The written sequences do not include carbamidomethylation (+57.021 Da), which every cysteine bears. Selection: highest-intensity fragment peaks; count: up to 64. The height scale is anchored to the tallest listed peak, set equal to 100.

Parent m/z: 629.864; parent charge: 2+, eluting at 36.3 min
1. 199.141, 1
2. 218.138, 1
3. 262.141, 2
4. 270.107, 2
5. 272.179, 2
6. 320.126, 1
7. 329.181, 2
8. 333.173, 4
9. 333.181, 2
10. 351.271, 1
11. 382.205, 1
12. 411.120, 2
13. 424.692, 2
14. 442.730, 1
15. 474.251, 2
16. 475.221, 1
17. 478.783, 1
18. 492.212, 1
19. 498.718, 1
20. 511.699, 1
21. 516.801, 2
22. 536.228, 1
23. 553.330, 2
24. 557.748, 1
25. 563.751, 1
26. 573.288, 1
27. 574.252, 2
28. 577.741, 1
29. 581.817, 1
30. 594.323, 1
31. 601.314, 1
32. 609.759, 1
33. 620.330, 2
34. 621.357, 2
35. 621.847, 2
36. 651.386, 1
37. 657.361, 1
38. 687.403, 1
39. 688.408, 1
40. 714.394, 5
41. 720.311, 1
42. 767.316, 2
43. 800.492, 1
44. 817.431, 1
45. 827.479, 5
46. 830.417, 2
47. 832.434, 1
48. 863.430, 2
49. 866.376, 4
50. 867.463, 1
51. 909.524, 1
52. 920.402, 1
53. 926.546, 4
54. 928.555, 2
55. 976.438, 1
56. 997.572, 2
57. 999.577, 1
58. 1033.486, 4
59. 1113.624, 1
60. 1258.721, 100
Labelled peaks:
262.14,y2+ +DK
333.17,y3+ +A
601.31,b5+
714.39,b6+ +L
827.48,b7+ +L
926.55,b8+ +V
997.57,b9+ +A
382.21,b3-NH3+
909.52,b8-NH3+
621.36,precursor-NH3++
1258.72,precursor+
Putative peptide: RLEAMLLVADK
Confidence: probable, 90%
Intensity explained: 64%
Bond coverage: 5 of 10
Protein match: ATP-dependent protease subunit HslV (hslV, Q9A239)
Position in protein: 103-113
Protein's organism: Caulobacter vibrioides
Precursor neutral mass: 1257.713 Da
Residues the ladder does not order: R1-M5, D10-K11

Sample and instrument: Organism: Caulobacter vibrioides NA1000. Experimental condition: strain: NA1000; medium: PYE. The peptides come from proteins digested with trypsin. The instrument in this experiment was timsTOF Pro.